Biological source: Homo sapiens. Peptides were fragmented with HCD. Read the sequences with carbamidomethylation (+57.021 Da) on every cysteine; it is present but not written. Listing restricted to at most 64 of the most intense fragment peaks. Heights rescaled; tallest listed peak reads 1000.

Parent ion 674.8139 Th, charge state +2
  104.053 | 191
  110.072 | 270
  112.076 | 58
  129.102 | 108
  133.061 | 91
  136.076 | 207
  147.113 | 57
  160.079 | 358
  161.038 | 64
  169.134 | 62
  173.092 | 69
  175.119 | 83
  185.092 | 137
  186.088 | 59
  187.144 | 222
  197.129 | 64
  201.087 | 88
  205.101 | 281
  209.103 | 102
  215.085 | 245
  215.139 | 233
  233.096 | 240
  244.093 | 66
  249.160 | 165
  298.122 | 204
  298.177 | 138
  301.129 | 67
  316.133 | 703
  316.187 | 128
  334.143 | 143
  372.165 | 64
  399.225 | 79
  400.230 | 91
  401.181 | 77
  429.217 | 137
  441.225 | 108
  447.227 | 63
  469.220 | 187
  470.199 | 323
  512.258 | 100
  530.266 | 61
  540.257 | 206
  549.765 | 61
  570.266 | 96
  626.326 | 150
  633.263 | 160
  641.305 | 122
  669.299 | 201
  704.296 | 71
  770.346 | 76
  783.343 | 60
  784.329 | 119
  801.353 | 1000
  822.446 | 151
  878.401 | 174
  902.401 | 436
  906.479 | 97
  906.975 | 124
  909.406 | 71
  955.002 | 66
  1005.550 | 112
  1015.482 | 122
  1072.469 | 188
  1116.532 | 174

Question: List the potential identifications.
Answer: MTTLTPAYHAEN (prob. 0.99)

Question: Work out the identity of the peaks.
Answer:
  801.353 y7
  316.133 b3-H2O
  902.401 y8
  470.199 y4
  205.101 a2
  110.072 immonium H
  215.085 b2-H2O
  233.096 b2
  215.139 internal-TL
  187.144 internal-TL-CO
  136.076 immonium Y
  540.257 internal-PAYHA
  669.299 internal-PAYHAE
  104.053 immonium M
  469.220 internal-PAYH
  1116.532 y10
  633.263 y5
  334.143 b3
  298.177 internal-TTL-H2O
  429.217 b4-H2O
  316.187 internal-TTL
  1015.482 y9
  784.329 y7-NH3
  209.103 internal-HA
  133.061 y1
  201.087 internal-AE
  401.181 y7^2
  704.296 y6
  173.092 internal-AE-CO
  301.129 internal-YH
  244.093 y2-H2O
  372.165 internal-AYH
  197.129 internal-TL-H2O
  447.227 b4
  530.266 b5-H2O
  549.765 y10-H2O^2
  783.343 y7-H2O